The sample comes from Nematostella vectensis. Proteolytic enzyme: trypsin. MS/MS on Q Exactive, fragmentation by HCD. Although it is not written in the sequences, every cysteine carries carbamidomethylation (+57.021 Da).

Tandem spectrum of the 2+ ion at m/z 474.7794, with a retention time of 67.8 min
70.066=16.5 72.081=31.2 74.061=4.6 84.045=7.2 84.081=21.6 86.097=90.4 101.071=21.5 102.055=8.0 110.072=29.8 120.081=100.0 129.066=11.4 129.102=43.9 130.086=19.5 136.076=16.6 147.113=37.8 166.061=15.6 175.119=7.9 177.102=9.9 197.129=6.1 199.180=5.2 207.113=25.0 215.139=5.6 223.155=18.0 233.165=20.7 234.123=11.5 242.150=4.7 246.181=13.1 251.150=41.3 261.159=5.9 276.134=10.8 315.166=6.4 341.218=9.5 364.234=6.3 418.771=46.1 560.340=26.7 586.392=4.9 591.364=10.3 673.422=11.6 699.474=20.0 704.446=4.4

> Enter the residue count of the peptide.
9 residues long.

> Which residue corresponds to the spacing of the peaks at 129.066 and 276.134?
Gap: 147.068 | Match: phenylalanine (F) | Residue mass: 147.068

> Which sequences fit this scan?
GAFITNVVK
Estimated confidence: very high, 99%

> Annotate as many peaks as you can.
147.113 y1, 246.181 y2, 560.340 y5, 673.422 y6, 129.066 b2, 276.134 b3, 129.102 y1-H2O, 130.086 y1-NH3, 101.071 a2, 197.129 IT-H2O internal, 215.139 IT internal, 233.165 FI-CO internal, 261.159 FI internal, 315.166 TNV internal, 72.081 imm. V, 74.061 imm. T, 84.081 imm. K-NH3, 86.097 imm. L/I, 120.081 imm. F
Likely co-fragmented peptide: LHLQVIVK (2+, m/z 475.31): 251.150 b2, 364.234 b3, 586.392 y5, 591.364 b5, 699.474 y6, 704.446 b6